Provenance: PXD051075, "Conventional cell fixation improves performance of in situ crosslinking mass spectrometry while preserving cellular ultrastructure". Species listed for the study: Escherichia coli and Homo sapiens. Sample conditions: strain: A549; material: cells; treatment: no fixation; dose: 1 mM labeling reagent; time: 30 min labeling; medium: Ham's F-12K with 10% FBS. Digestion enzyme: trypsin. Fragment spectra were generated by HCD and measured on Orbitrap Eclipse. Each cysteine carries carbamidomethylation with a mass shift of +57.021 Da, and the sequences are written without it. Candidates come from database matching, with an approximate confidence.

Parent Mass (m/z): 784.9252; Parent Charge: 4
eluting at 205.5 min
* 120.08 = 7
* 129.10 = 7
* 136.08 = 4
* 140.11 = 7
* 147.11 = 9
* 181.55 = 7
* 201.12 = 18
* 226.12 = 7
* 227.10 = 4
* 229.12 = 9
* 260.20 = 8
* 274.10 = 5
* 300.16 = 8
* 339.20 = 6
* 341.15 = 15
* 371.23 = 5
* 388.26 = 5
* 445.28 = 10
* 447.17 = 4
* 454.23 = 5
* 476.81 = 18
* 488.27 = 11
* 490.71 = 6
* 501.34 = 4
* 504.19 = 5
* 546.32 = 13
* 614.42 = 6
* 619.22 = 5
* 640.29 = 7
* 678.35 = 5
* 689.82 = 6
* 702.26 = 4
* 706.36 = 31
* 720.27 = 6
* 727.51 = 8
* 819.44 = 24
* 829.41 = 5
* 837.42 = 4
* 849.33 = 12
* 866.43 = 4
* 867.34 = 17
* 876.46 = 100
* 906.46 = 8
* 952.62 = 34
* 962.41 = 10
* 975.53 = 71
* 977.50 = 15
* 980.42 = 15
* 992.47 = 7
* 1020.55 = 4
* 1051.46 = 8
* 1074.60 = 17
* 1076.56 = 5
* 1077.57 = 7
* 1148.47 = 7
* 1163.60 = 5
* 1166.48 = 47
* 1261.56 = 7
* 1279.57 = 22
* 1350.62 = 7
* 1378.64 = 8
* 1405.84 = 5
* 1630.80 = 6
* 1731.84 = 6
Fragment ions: 129.10 is y1-H2O; 136.08 is Imm-Y; 147.11 is y1; 201.12 is a2; 229.12 is b2; 260.20 is y2; 339.20 is int. LPQ; 341.15 is int. PEN; 371.23 is y3-NH3; 388.26 is y3; 454.23 is int. PENL; 476.81 is y8++; 501.34 is y4; 614.42 is y5; 727.51 is y6; 829.41 is b7; 866.43 is b14++; 952.62 is y8; 992.47 is b8; 1405.84 is y12; 1630.80 is b13; 1731.84 is b14
Candidate peptides: {"DLDELSRYPEDK(+56.03)ITPENLPQILLQLK": "35%", "something unlisted": "65%"}
Neutral mass: 3135.672 Da